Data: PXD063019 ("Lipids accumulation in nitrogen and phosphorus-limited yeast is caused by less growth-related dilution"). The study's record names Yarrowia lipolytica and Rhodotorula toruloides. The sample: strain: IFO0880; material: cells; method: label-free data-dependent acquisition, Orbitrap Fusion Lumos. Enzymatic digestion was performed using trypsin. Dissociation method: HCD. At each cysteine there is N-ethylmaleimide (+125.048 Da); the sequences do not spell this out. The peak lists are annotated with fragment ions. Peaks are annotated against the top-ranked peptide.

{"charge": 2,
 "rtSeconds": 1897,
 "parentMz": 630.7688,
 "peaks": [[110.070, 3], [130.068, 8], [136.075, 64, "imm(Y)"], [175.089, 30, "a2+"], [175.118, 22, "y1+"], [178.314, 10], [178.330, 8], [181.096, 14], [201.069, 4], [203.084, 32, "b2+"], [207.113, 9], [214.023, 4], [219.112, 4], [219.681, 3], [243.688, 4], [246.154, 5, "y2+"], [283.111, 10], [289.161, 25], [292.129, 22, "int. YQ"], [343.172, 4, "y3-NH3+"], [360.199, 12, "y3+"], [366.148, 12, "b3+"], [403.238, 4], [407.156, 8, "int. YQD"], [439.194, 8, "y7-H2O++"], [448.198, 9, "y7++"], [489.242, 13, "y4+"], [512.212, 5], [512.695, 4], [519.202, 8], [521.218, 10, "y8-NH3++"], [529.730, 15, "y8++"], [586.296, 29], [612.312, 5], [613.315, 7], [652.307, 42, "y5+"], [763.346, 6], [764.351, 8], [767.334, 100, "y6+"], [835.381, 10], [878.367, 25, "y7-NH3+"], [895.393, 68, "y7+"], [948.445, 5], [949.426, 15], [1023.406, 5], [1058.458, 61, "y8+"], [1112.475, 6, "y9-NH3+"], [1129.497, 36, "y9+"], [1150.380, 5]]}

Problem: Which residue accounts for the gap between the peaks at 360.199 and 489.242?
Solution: The gap comes to 129.043. The residue that fits is glutamate (E), residue mass 129.043.

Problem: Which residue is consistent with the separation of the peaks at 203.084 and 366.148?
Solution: The observed gap, 163.064, agrees with the residue mass of tyrosine (Y), 163.063.

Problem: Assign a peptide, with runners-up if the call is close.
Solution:
1. MAYQDYENAR, 0.99

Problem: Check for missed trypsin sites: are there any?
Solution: Count: 0.

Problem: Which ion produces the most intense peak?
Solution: What appears at m/z 767.334 is y6+, namely the last 6 residues (DYENAR), charge 1+.

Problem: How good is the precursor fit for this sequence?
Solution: The calculated m/z is 630.7693, so the error is -0.8 ppm.

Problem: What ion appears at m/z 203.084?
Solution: The ion at m/z 203.084 is b2+, corresponding to the first 2 residues (MA), charge 1+.